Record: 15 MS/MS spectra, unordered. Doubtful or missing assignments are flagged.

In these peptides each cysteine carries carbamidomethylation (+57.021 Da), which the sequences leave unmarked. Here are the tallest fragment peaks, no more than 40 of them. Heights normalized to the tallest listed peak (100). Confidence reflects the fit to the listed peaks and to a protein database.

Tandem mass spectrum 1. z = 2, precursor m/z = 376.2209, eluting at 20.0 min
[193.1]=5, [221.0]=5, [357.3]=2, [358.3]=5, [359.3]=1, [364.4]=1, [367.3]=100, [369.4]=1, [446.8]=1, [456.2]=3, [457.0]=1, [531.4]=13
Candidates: unassigned

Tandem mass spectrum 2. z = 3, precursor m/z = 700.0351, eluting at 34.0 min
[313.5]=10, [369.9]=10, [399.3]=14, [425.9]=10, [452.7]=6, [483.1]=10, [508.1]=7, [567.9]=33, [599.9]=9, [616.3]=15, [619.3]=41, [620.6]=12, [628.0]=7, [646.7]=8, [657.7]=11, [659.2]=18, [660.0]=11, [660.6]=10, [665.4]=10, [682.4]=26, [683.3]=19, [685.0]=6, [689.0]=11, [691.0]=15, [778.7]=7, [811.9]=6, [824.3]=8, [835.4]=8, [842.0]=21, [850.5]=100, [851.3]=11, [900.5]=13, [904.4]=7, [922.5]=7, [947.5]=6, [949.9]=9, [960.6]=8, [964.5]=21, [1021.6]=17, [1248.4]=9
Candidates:
1. VTVVPSNPQVINPNGGTNYK [0.90]
Modified residues: none
Monoisotopic mass: 2097.0855 Da
Share of listed intensity explained: 44%
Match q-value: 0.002
Order not shown by the fragments: V1-T2, P5-Q9, P13-K20
Peak annotations: 399.3 is b4, 425.9 is y8^2, 483.1 is y9^2, 567.9 is b11^2, 850.5 is y8, 851.3 is y8+i, 900.5 is y17^2, 904.4 is b9-18, 922.5 is b9, 947.5 is y9-17, 949.9 is y18^2, 964.5 is y9, 1021.6 is b10

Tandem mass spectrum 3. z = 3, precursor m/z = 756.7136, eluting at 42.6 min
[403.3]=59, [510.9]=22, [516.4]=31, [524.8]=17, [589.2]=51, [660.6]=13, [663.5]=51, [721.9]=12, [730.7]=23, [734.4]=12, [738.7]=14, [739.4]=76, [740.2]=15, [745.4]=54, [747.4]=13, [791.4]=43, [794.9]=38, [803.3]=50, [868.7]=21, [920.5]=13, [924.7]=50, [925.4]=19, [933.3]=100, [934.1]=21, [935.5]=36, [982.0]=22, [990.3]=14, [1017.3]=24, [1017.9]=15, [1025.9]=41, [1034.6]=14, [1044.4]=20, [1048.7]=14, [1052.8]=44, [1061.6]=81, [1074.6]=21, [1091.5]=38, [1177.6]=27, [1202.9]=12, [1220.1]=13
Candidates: no confident match

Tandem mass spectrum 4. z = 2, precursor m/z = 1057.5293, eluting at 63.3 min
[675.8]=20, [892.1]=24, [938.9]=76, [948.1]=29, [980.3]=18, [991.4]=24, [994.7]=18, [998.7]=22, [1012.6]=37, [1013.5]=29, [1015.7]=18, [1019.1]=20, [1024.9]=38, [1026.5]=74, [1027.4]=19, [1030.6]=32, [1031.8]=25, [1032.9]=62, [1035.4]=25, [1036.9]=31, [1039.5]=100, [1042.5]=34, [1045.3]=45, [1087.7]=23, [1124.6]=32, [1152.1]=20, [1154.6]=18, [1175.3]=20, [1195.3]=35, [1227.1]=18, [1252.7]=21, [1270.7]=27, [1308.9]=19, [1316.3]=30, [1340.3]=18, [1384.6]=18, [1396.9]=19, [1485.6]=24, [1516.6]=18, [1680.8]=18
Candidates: unassigned

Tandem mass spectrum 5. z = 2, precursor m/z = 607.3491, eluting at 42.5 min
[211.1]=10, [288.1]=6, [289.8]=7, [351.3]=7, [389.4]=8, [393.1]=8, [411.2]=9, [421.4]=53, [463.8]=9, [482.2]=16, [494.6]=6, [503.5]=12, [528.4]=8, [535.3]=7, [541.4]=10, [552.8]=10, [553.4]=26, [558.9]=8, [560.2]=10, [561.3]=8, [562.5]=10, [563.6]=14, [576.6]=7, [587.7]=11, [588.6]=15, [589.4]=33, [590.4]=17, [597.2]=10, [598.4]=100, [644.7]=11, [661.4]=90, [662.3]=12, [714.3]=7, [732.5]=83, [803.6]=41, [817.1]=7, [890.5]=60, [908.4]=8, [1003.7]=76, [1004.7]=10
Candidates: no reliable match

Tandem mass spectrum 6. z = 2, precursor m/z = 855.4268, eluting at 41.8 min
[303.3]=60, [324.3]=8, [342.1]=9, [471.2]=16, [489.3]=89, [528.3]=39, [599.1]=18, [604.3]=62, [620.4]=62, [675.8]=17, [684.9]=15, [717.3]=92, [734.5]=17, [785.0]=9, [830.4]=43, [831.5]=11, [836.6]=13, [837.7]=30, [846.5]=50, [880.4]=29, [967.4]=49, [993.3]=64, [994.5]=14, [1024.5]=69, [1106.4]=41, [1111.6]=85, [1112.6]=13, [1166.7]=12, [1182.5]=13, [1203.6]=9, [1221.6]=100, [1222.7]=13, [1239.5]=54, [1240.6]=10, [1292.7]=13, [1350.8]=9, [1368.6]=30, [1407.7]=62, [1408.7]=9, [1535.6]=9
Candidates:
1. LVWNETSYLSVDGAR [0.95]
Modified residues: none
Monoisotopic mass: 1708.8420 Da
Share of listed intensity explained: 46%
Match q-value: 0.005
Order not shown by the fragments: L1-N4, E5-T6, S10-V11, G13-A14
Peak annotations: 303.3 is y3, 599.1 is y11^2, 604.3 is y6, 717.3 is y7, 830.4 is b7, 831.5 is b7+i, 846.5 is p-18^2, 880.4 is y8, 967.4 is y9, 993.3 is b8, 994.5 is b8+i, 1106.4 is b9, 1292.7 is b11, 1407.7 is b12, 1408.7 is b12+i, 1535.6 is b14

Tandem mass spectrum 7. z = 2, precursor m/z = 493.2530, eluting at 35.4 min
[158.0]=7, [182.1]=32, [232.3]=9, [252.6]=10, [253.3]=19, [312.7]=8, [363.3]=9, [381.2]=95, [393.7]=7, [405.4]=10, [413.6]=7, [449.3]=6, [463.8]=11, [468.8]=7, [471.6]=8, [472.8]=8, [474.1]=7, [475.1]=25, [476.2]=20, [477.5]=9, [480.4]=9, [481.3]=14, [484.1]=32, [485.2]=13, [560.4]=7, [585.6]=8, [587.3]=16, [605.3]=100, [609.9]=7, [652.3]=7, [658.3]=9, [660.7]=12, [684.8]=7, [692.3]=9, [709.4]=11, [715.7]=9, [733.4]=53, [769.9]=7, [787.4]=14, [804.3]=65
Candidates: no confident match

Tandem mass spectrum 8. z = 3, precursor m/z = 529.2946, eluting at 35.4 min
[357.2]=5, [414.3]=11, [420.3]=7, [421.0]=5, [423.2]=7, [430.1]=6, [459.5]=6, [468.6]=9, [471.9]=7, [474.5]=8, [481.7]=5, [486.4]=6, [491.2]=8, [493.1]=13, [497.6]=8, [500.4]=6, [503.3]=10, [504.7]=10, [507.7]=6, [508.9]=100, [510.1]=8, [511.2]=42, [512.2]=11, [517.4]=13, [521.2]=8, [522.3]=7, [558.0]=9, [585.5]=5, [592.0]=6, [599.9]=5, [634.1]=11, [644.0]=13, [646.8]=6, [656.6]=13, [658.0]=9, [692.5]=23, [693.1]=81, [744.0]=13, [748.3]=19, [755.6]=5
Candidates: unidentified

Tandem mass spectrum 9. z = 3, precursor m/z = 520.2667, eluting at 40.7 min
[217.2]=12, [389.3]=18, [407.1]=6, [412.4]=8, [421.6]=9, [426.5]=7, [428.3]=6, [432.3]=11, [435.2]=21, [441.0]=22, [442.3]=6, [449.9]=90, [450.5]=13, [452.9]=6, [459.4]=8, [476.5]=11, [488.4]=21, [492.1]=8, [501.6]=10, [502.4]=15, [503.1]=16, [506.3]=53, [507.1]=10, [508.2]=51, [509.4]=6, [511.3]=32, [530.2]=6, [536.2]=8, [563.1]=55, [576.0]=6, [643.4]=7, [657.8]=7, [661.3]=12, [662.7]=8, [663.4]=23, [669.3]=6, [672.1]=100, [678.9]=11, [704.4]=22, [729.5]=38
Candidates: not identified

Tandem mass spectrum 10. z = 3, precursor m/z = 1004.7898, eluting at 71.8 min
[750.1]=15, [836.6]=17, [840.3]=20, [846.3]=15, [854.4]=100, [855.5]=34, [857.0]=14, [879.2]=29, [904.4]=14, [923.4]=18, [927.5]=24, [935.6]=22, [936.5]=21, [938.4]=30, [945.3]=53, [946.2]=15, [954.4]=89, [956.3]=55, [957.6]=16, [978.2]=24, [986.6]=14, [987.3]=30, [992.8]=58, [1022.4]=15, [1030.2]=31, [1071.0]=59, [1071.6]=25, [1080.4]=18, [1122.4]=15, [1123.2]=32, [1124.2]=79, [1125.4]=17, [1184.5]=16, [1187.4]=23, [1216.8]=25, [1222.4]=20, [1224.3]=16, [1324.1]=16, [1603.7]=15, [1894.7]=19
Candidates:
1. AYGM[+15.9949]TSDLVGINSNYGDVATISNSCGTTK [0.60]
2. other [0.40]
Peak annotations: 854.4 is y8, 855.5 is y8+i, 879.2 is b17-18^2 or y17-18^2, 945.3 is y18^2, 954.4 is b9, 1030.2 is y20^2, 1080.4 is b21^2, 1122.4 is y11-17, 1224.3 is b24^2

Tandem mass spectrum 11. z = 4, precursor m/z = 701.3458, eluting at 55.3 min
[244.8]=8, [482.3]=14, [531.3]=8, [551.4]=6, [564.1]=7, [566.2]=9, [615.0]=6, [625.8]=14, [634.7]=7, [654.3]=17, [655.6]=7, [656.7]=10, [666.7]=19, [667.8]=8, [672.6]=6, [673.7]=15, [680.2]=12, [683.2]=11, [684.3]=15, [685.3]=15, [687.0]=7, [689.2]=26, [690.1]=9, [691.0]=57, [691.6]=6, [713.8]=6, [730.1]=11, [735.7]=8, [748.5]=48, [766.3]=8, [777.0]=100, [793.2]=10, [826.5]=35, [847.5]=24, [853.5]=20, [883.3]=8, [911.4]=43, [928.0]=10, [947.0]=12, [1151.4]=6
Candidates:
1. DEYSASLGSAGLVGYGINYEHYIVPK [0.90]
Modified residues: none
Monoisotopic mass: 2801.3548 Da
Share of listed intensity explained: 51%
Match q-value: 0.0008
Order not shown by the fragments: D1-E2, Y3-A5, S6-L7, G8-S9, G16-K26
Peak annotations: 244.8 is b2, 551.4 is y14^3, 566.2 is b5, 625.8 is b13^2, 654.3 is b14^2, 735.7 is b15^2, 748.5 is y12^2, 766.3 is b7, 777.0 is y13^2, 826.5 is y14^2, 853.5 is y24^3, 883.3 is y15^2, 911.4 is y16^2, 947.0 is y17^2, 1151.4 is b12

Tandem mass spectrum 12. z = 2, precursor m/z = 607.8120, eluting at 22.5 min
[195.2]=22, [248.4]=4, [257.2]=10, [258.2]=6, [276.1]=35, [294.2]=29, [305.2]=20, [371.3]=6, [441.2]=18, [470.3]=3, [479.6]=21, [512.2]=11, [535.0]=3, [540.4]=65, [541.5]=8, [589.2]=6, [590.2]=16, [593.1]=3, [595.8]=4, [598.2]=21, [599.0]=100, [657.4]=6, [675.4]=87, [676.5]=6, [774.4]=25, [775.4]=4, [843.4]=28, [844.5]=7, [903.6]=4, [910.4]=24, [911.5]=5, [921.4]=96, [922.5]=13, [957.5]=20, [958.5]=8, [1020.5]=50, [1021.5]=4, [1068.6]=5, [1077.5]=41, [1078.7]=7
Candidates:
1. HGVFVPSADGTK [0.99]
Modified residues: none
Monoisotopic mass: 1213.6091 Da
Share of listed intensity explained: 81%
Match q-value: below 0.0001
Order not shown by the fragments: P6-D9
Peak annotations: 195.2 is b2, 248.4 is y2, 276.1 is b3-18, 294.2 is b3, 305.2 is y3, 441.2 is b4, 512.2 is a5, 540.4 is b5, 541.5 is b5+i, 599.0 is p-18^2, 657.4 is y7-18, 675.4 is y7, 676.5 is y7+i, 774.4 is y8, 775.4 is y8+i, 903.6 is y9-18, 910.4 is b9, 911.5 is b9+i, 921.4 is y9, 922.5 is y9+i, 1020.5 is y10, 1021.5 is y10+i, 1068.6 is b11, 1077.5 is y11, 1078.7 is y11+i

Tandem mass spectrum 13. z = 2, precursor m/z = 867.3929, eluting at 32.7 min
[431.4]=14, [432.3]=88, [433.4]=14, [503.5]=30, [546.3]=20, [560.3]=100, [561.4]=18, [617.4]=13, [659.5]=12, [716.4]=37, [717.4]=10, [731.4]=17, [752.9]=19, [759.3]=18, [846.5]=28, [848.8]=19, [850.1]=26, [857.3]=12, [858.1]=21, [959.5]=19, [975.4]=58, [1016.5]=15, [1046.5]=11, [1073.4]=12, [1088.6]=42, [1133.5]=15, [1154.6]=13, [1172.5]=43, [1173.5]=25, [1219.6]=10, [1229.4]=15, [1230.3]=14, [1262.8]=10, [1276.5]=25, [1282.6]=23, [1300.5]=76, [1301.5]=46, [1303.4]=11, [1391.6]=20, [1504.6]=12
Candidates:
1. TQIDGMIEDNADQQR [0.99]
Modified residues: none
Monoisotopic mass: 1732.7686 Da
Share of listed intensity explained: 30%
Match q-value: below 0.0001
Order not shown by the fragments: T1-Q2, Q13-R15
Peak annotations: 431.4 is y3, 546.3 is y4, 617.4 is y5, 731.4 is y6, 752.9 is y13^2, 759.3 is b7, 846.5 is y7, 975.4 is y8, 1088.6 is y9, 1219.6 is y10, 1276.5 is y11, 1303.4 is b12, 1391.6 is y12, 1504.6 is y13

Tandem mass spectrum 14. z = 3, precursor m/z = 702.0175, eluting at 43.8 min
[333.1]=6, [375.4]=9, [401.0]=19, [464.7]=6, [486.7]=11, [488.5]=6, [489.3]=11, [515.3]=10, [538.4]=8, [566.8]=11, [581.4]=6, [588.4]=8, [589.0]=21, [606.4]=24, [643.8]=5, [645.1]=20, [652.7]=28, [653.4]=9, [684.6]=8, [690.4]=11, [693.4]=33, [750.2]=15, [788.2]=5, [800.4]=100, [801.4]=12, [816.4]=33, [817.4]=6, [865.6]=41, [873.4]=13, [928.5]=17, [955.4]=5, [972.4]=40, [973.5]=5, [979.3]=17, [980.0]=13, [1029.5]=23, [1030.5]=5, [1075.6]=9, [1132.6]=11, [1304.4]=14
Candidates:
1. QSM[+15.9949]GGEPIGVGFQPTNIDIK [0.90]
Modified residues: oxidation on M3
Monoisotopic mass: 2103.0307 Da
Share of listed intensity explained: 79%
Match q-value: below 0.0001
Order not shown by the fragments: Q1-E6, P7-I8, P14-I17, D18-K20
Peak annotations: 375.4 is y3, 401.0 is y7^2, 464.7 is y8^2, 486.7 is b10^2, 515.3 is b11^2, 538.4 is y9^2, 566.8 is y10^2, 589.0 is b12^2, 606.4 is b6, 643.8 is b13-18^2, 645.1 is y12^2, 652.7 is b13^2, 750.2 is y14^2, 800.4 is y7, 801.4 is y7+i, 816.4 is b8, 817.4 is b8+i, 865.6 is b17^2, 873.4 is b9, 928.5 is y8, 955.4 is b10-17, 972.4 is b10, 973.5 is b10+i, 1029.5 is b11, 1030.5 is b11+i, 1075.6 is y9, 1132.6 is y10, 1304.4 is b13

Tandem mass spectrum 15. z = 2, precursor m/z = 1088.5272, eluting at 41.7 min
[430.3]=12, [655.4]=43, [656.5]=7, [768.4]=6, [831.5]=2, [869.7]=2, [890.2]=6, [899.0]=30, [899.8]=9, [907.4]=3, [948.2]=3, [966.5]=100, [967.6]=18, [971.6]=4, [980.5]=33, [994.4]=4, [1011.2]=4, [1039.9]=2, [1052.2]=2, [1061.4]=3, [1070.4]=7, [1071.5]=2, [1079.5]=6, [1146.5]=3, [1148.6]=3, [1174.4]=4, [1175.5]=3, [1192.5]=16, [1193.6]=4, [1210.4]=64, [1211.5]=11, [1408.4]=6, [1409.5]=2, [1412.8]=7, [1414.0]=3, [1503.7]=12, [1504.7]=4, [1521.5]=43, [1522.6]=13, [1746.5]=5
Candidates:
1. TDYPGTESM[+15.9949]VIPTIPQPGEK [0.90]
Modified residues: oxidation on M9
Monoisotopic mass: 2175.0406 Da
Share of listed intensity explained: 87%
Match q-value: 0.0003
Order not shown by the fragments: T1-D2, P4-E7, S8-I11, P12-T13, P15-Q16, P17-K20
Peak annotations: 430.3 is y4, 655.4 is y6, 656.5 is y6+i, 768.4 is y7, 899.0 is y17^2, 966.5 is y9, 967.6 is y9+i, 971.6 is y18-18^2, 980.5 is y18^2, 1061.4 is y10-18, 1192.5 is b11-18, 1193.6 is b11-18+i, 1210.4 is b11, 1211.5 is b11+i, 1408.4 is b13, 1409.5 is b13+i, 1412.8 is y13, 1414.0 is y13+i, 1503.7 is b14-18, 1504.7 is b14-18+i, 1521.5 is b14, 1522.6 is b14+i, 1746.5 is b16

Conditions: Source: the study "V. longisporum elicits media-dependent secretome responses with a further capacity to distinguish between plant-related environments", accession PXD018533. Taxon: Verticillium longisporum. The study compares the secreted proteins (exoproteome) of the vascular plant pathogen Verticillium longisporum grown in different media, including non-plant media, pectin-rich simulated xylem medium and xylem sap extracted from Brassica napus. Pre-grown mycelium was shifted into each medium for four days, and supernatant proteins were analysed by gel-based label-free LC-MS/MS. Experimental condition: strain: Vl43; material: culture supernatant (exoproteome); medium: simulated xylem medium; time: 4 days in test medium after 4 days pre-culture. Digestion: trypsin. Measured on LTQ Orbitrap Velos (CID). Fragment m/z values are accurate only to about 0.5.